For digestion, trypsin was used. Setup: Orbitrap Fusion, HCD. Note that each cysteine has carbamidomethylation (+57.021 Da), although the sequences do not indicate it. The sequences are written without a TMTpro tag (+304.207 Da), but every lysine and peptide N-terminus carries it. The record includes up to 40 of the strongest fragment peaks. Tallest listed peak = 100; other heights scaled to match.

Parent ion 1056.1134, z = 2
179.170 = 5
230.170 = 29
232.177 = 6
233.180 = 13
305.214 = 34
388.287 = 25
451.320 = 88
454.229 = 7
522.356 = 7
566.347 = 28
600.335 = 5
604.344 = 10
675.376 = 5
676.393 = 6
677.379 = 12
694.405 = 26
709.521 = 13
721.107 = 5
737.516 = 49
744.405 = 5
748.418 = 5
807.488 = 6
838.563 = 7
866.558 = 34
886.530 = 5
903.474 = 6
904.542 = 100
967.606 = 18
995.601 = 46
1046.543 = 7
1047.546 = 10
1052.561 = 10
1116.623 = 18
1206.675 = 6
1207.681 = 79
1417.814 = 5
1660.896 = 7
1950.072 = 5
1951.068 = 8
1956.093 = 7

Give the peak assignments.
intact tag 305.214, y1 451.320, int(DPLQ) 454.229, y2 566.347, b5²⁺ 604.344, y3-H2O 676.393, y3-NH3 677.379, y3 694.405, a1 709.521, b1 737.516, y4 807.488, a2 838.563, b2 866.558, y5-H2O 886.530, y5 904.542, a3 967.606, b3 995.601, y7 1116.623, b5 1207.681, b7 1417.814, b9 1660.896

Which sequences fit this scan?
KEEPDPLQDK
ID confidence: 0.99

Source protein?
Protein FAM210A (Fam210a, Q5XIJ4), residues 110 to 119.

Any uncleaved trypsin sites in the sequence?
1, namely after K1.

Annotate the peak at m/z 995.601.
The ion at m/z 995.601 is b3, corresponding to the first 3 residues (KEE), charge 1+.

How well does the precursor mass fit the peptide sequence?
m/z (calc) = 1056.1119; error = +1.5 ppm.